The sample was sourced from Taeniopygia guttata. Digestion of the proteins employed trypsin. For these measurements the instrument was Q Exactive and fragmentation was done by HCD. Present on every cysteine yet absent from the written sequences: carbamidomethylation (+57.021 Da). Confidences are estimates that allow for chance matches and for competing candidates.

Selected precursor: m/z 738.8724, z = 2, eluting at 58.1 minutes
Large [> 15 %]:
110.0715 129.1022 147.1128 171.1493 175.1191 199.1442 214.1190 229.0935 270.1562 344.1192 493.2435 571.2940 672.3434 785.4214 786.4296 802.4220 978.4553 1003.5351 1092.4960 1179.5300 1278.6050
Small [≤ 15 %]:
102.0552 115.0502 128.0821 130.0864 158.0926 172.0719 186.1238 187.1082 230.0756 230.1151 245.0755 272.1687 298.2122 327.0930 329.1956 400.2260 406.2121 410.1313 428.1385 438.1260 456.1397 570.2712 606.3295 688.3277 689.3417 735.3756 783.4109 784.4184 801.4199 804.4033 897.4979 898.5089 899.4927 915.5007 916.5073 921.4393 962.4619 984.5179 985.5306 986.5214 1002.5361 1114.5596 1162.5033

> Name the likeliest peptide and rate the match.
VVVSNGGEELSCVK (confident)

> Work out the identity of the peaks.
102.0552 (imm E), 129.1022 (y1-H2O), 130.0864 (y1-NH3), 147.1128 (y1), 171.1493 (a2), 199.1442 (b2), 229.0935 (internal-NGG), 298.2122 (b3), 406.2121 (y3), 493.2435 (y4), 606.3295 (y5), 689.3417 (y13(2+)), 735.3756 (y6), 921.4393 (y8), 978.4553 (y9), 1092.4960 (y10), 1162.5033 (y11-NH3), 1179.5300 (y11), 1278.6050 (y12)

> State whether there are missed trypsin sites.
No missed cleavages.

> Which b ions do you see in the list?
b2 and b3.

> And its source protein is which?
Ganglioside GM2 activator (GM2A, H0YR99), residues 181 to 194.